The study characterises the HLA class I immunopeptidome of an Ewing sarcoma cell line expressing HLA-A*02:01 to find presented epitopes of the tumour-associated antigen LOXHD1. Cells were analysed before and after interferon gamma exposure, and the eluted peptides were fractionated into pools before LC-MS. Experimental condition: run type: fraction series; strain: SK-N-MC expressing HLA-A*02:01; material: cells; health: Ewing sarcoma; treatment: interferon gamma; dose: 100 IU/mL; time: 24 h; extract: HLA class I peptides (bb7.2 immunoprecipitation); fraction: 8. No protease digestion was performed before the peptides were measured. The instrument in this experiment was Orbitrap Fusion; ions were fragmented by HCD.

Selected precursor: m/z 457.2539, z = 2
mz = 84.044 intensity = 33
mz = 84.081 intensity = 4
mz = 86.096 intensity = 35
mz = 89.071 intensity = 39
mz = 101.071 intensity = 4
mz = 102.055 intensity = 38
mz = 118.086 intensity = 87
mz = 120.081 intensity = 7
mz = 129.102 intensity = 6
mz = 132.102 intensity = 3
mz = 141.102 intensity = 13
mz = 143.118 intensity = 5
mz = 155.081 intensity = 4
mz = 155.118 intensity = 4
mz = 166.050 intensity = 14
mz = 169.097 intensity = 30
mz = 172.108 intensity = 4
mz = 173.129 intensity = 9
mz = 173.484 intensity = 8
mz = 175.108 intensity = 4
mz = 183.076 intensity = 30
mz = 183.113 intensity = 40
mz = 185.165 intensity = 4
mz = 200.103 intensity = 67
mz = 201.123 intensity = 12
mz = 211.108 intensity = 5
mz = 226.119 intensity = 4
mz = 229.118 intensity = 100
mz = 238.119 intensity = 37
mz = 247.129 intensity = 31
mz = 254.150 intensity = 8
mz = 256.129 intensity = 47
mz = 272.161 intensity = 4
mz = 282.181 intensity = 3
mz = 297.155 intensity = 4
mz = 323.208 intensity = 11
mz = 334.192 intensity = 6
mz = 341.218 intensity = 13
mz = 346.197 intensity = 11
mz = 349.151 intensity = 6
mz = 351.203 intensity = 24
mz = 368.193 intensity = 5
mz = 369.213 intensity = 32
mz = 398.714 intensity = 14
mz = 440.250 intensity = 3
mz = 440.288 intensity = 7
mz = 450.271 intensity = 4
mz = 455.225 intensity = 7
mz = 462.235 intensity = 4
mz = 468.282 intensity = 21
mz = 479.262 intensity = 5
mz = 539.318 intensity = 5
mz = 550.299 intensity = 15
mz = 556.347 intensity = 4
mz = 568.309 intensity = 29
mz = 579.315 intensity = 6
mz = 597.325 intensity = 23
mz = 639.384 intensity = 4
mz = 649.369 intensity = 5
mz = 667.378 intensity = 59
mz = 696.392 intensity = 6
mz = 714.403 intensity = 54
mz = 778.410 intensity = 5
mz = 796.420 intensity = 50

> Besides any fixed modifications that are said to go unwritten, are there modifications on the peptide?
No.

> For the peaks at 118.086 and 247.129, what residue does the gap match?
Spacing 129.043 -> glutamate (E), residue mass 129.043.

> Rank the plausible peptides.
#1 AQPASLVEV | 99%

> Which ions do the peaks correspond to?
| m/z | ion |
|---|---|
| 118.09 | y(1) |
| 247.13 | y(2) |
| 346.20 | y(3) |
| 714.40 | y(7) |
| 200.10 | b(2) |
| 297.16 | b(3) |
| 368.19 | b(4) |
| 455.23 | b(5) |
| 568.31 | b(6) |
| 667.38 | b(7) |
| 796.42 | b(8) |
| 229.12 | y(2)-18 |
| 696.39 | y(7)-18 |
| 183.08 | b(2)-17 |
| 550.30 | b(6)-18 |
| 649.37 | b(7)-18 |
| 778.41 | b(8)-18 |
| 172.11 | a(2) |
| 639.38 | a(7) |
| 141.10 | internal PA-28 |
| 169.10 | internal PA |
| 173.13 | internal SL-28 |
| 183.11 | internal SL-18 |
| 201.12 | internal SL |
| 226.12 | internal QP |
| 238.12 | internal PAS-18 |
| 254.15 | internal ASL-18 |
| 256.13 | internal PAS |
| 272.16 | internal ASL |
| 369.21 | internal PASL |
| 468.28 | internal PASLV |
| 597.33 | internal PASLVE |
| 84.04 | imm. E-18 |
| 86.10 | imm. L/I |
| 101.07 | imm. Q |
| 102.06 | imm. E |

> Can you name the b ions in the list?
b2, b3, b4, b5, b6, b7 and b8.

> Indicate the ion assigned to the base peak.
The signal at m/z 229.118 corresponds to y(2)-18, namely the last 2 residues (EV), charge 1+ after loss of water.

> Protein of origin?
Cullin-associated NEDD8-dissociated protein 2 (CAND2, O75155), residues 724 to 732.

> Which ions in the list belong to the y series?
y1, y2, y3 and y7.